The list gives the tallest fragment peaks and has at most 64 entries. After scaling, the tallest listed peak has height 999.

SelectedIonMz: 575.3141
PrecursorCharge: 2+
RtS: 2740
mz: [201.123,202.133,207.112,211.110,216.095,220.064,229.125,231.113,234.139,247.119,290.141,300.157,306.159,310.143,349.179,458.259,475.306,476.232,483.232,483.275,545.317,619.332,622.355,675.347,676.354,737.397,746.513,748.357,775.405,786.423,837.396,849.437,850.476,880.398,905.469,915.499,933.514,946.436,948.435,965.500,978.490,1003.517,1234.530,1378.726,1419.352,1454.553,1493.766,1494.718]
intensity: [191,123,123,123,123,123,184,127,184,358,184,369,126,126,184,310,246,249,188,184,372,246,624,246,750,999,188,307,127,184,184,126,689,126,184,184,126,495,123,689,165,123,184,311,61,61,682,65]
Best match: AIDIDFATRK
Conf.: 0.99
Close rivals: none found
Mods: none; Chemical formula: C51H84N14O16; Calculated mass: 1148.6190 Da; Intensity explained: 32%; Cleavages seen: 6 of 9
What each peak is:
- 475.306: y4
- 622.355: y5
- 737.397: y6
- 850.476: y7
- 965.500: y8
- 300.157: b3
- 675.347: b6
- 1003.517: b9

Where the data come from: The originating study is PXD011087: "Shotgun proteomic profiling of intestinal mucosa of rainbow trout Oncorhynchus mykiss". Sample species: Oncorhynchus mykiss. The sample was digested using trypsin. Mass spectrometer used: TripleTOF 5600.